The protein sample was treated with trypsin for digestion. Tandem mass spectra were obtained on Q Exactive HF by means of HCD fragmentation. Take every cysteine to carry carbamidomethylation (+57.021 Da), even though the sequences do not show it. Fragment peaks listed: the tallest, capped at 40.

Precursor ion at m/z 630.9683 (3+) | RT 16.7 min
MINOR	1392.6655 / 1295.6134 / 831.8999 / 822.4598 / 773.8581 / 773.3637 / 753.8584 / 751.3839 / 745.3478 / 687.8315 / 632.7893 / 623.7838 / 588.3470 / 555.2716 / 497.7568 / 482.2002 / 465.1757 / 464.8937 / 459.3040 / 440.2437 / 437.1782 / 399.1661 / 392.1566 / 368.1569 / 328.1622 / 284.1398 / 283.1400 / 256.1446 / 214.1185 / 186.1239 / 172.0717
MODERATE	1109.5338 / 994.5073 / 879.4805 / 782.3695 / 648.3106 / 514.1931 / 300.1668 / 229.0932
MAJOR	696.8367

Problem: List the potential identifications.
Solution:
- GGNVGNPWDDGPHEGVRK (0.99)

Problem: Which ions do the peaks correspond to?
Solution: y12++ at 696.8367 | b3+ at 229.0932 | y8+ at 879.4805 | y10+ at 1109.5338 | a4+ at 300.1668 | int PWDD at 514.1931 | y9+ at 994.5073 | y11++ at 648.3106 | y12-H2O++ at 687.8315 | y8++ at 440.2437 | int PWD at 399.1661 | y4+ at 459.3040 | int PW at 284.1398 | y13++ at 753.8584 | int PW-CO at 256.1446 | y11+ at 1295.6134 | int NV-CO at 186.1239 | y7+ at 822.4598 | y5+ at 588.3470 | y10++ at 555.2716 | int GN at 172.0717 | y9++ at 497.7568 | b6-NH3+ at 482.2002 | b4+ at 328.1622 | y14-NH3++ at 773.8581 | b5-NH3+ at 368.1569 | y13-NH3++ at 745.3478 | y12+ at 1392.6655 | y14-H2O++ at 773.3637 | int NV at 214.1185 | y15++ at 831.8999

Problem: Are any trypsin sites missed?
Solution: Total missed: 1 (after R17).

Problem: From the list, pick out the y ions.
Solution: y4, y5, y7, y8, y9, y10, y11, y12, y13 and y15.